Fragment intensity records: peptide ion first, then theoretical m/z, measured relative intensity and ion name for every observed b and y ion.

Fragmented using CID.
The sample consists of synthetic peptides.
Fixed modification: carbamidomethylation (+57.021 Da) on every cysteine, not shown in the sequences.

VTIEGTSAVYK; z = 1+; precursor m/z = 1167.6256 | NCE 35
BEGIN PEAKS
409.245: 145 [y3]
443.250: 58 [b4]
480.282: 290 [y4]
500.271: 72 [b5]
567.314: 420 [y5]
601.319: 101 [b6]
668.361: 188 [y6]
688.351: 43 [b7]
725.383: 1000 [y7]
759.388: 319 [b8]
854.425: 464 [y8]
858.457: 275 [b9]
967.509: 420 [y9]
1021.520: 116 [b10]
1068.557: 116 [y10]
END PEAKS

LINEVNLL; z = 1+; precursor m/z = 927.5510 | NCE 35
BEGIN PEAKS
470.261: 90 [b4]
569.329: 260 [b5]
587.340: 10 [y5]
683.372: 230 [b6]
701.383: 140 [y6]
796.456: 1000 [b7]
814.467: 100 [y7]
END PEAKS

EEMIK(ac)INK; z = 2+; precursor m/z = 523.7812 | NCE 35
BEGIN PEAKS
259.092: 40 [b2]
261.156: 280 [y2]
329.218: 20 [y5^2]
374.240: 340 [y3]
390.133: 20 [b3]
394.739: 120 [y6^2]
503.217: 40 [b4]
544.345: 1000 [y4]
657.429: 160 [y5]
673.323: 50 [b5]
786.407: 60 [b6]
788.470: 110 [y6]
900.450: 40 [b7]
917.512: 30 [y7]
END PEAKS

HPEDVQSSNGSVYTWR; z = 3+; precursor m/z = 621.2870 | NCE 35
BEGIN PEAKS
235.119: 61 [b2]
289.632: 30 [b5^2]
353.661: 151 [b6^2]
361.198: 394 [y2]
362.692: 151 [y5^2]
397.177: 212 [b7^2]
406.208: 30 [y6^2]
434.719: 91 [y7^2]
440.693: 91 [b8^2]
462.246: 636 [y3]
479.188: 121 [b4]
491.741: 182 [y8^2]
497.715: 121 [b9^2]
526.226: 636 [b10^2]
535.257: 91 [y9^2]
569.742: 1000 [b11^2]
578.257: 394 [b5]
625.309: 333 [y4]
642.802: 61 [y11^2]
692.336: 394 [y12^2]
700.807: 485 [b13^2]
706.315: 485 [b6]
724.378: 727 [y5]
751.331: 485 [b14^2]
793.348: 182 [b7]
811.410: 273 [y6]
844.371: 182 [b15^2]
862.897: 91 [y15^2]
868.431: 424 [y7]
880.380: 151 [b8]
982.474: 182 [y8]
994.422: 91 [b9]
1051.444: 61 [b10]
1138.476: 61 [b11]
END PEAKS

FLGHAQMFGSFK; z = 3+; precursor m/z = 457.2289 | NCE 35
BEGIN PEAKS
261.160: 120 [b2]
293.155: 30 [y5^2]
327.672: 30 [b6^2]
358.675: 20 [y6^2]
381.213: 10 [y3]
393.192: 30 [b7^2]
422.705: 10 [y7^2]
438.235: 150 [y4]
526.277: 20 [b5]
555.263: 1000 [y10^2]
585.303: 120 [y5]
612.287: 510 [b11^2]
654.336: 30 [b6]
716.344: 70 [y6]
785.376: 40 [b7]
844.402: 20 [y7]
915.439: 30 [y8]
END PEAKS

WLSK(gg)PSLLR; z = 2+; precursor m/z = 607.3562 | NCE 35
BEGIN PEAKS
175.119: 20 [y1]
244.663: 20 [y4^2]
288.203: 40 [y2]
300.171: 100 [b2]
387.203: 50 [b3]
401.287: 20 [y3]
407.216: 10 [b6^2]
414.259: 30 [y6^2]
457.775: 290 [y7^2]
463.758: 40 [b7^2]
488.319: 40 [y4]
514.317: 80 [y8^2]
520.300: 20 [b8^2]
585.372: 1000 [y5]
629.341: 160 [b4]
726.393: 30 [b5]
827.510: 100 [y6]
914.542: 510 [y7]
926.509: 30 [b7]
1027.626: 30 [y8]
1039.594: 50 [b8]
END PEAKS

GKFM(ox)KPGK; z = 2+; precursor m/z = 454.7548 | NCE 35
BEGIN PEAKS
147.113: 43 [y1]
186.124: 478 [b2]
301.187: 261 [y3]
333.192: 87 [b3]
353.191: 87 [b6^2]
362.197: 130 [y6^2]
381.702: 87 [b7^2]
426.244: 130 [y7^2]
429.282: 652 [y4]
480.228: 43 [b4]
576.317: 174 [y5]
608.323: 261 [b5]
705.375: 348 [b6]
723.386: 1000 [y6]
END PEAKS

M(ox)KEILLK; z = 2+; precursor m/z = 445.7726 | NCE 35
BEGIN PEAKS
147.113: 320 [y1]
243.686: 20 [y4^2]
260.197: 300 [y2]
276.138: 170 [b2]
316.178: 10 [b5^2]
372.720: 50 [b6^2]
373.281: 250 [y3]
405.180: 630 [b3]
486.365: 340 [y4]
518.264: 140 [b4]
615.408: 1000 [y5]
631.348: 370 [b5]
743.503: 130 [y6]
744.432: 680 [b6]
END PEAKS

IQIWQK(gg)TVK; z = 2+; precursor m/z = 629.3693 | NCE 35
BEGIN PEAKS
242.150: 410 [b2]
246.181: 30 [y2]
295.187: 20 [y4^2]
347.229: 70 [y3]
355.234: 170 [b3]
452.256: 30 [y6^2]
456.259: 20 [b6^2]
506.782: 20 [b7^2]
508.798: 160 [y7^2]
541.313: 120 [b4]
556.317: 30 [b8^2]
572.827: 320 [y8^2]
589.367: 200 [y4]
669.372: 60 [b5]
717.425: 250 [y5]
903.505: 710 [y6]
911.510: 60 [b6]
1012.557: 40 [b7]
1016.589: 1000 [y7]
1111.626: 130 [b8]
END PEAKS

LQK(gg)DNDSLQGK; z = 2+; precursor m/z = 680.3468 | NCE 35
BEGIN PEAKS
204.134: 110 [y2]
242.150: 150 [b2]
266.658: 10 [y5^2]
332.193: 90 [y3]
438.707: 20 [y8^2]
445.277: 70 [y4]
484.288: 450 [b3]
514.754: 30 [b8^2]
532.309: 360 [y5]
559.775: 1000 [y9^2]
578.783: 40 [b9^2]
599.315: 140 [b4]
607.294: 30 [b10^2]
623.805: 780 [y10^2]
647.336: 230 [y6]
713.358: 50 [b5]
761.379: 280 [y7]
828.385: 220 [b6]
876.406: 720 [y8]
915.417: 130 [b7]
1028.501: 130 [b8]
1118.544: 710 [y9]
1156.559: 280 [b9]
1213.581: 60 [b10]
END PEAKS

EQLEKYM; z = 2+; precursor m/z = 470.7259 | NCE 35
BEGIN PEAKS
150.058: 170 [y1]
258.108: 80 [b2]
313.122: 250 [y2]
342.175: 60 [y5^2]
371.193: 80 [b3]
396.200: 90 [b6^2]
406.205: 130 [y6^2]
441.217: 1000 [y3]
500.235: 30 [b4]
570.259: 430 [y4]
628.330: 40 [b5]
683.343: 360 [y5]
791.393: 90 [b6]
END PEAKS

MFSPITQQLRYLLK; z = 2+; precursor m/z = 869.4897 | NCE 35
BEGIN PEAKS
260.197: 105 [y2]
279.116: 53 [b2]
366.148: 105 [b3]
373.281: 53 [y3]
463.201: 39 [b4]
467.298: 26 [y7^2]
531.327: 26 [y8^2]
536.344: 171 [y4]
576.285: 79 [b5]
581.851: 184 [y9^2]
601.821: 92 [b10^2]
638.393: 66 [y10^2]
677.333: 158 [b6]
683.353: 184 [b11^2]
686.919: 1000 [y11^2]
692.445: 316 [y5]
730.435: 816 [y12^2]
739.895: 290 [b12^2]
796.437: 250 [b13^2]
803.969: 158 [y13^2]
805.391: 395 [b7]
933.450: 237 [b8]
1046.534: 26 [b9]
1061.647: 197 [y8]
1162.694: 290 [y9]
1202.635: 211 [b10]
1275.778: 105 [y10]
1365.698: 92 [b11]
1372.831: 250 [y11]
1459.863: 66 [y12]
1478.782: 395 [b12]
1591.866: 237 [b13]
END PEAKS

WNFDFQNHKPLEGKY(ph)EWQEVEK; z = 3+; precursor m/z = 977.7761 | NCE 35
BEGIN PEAKS
276.155: 32 [y2]
301.130: 160 [b2]
375.224: 192 [y3]
409.706: 32 [y6^2]
448.198: 106 [b3]
474.227: 32 [y7^2]
504.266: 181 [y4]
545.230: 32 [b8^2]
563.225: 181 [b4]
595.742: 21 [y8^2]
609.278: 43 [b9^2]
632.325: 160 [y5]
657.804: 43 [b10^2]
659.789: 85 [y9^2]
688.300: 330 [y10^2]
710.293: 96 [b5]
714.346: 53 [b11^2]
752.821: 117 [y11^2]
778.868: 277 [b12^2]
807.378: 64 [b13^2]
809.363: 309 [y12^2]
818.404: 596 [y6]
838.352: 117 [b6]
857.890: 957 [y13^2]
871.426: 298 [b14^2]
921.937: 468 [y14^2]
947.447: 351 [y7]
952.395: 202 [b7]
990.467: 202 [y15^2]
1047.488: 362 [y16^2]
1057.462: 202 [b16^2]
1089.454: 351 [b8]
1111.518: 128 [y17^2]
1150.502: 160 [b17^2]
1185.052: 1000 [y18^2]
1190.477: 404 [y8]
1214.531: 255 [b18^2]
1217.549: 724 [b9]
1242.565: 500 [y19^2]
1279.052: 170 [b19^2]
1314.601: 117 [b10]
1316.099: 202 [y20^2]
1318.572: 106 [y9]
1328.586: 160 [b20^2]
1373.121: 43 [y21^2]
1375.593: 500 [y10]
1393.108: 383 [b21^2]
1427.686: 64 [b11]
1504.636: 43 [y11]
1556.728: 160 [b12]
1613.750: 21 [b13]
1617.720: 117 [y12]
1714.772: 170 [y13]
1842.867: 11 [y14]
END PEAKS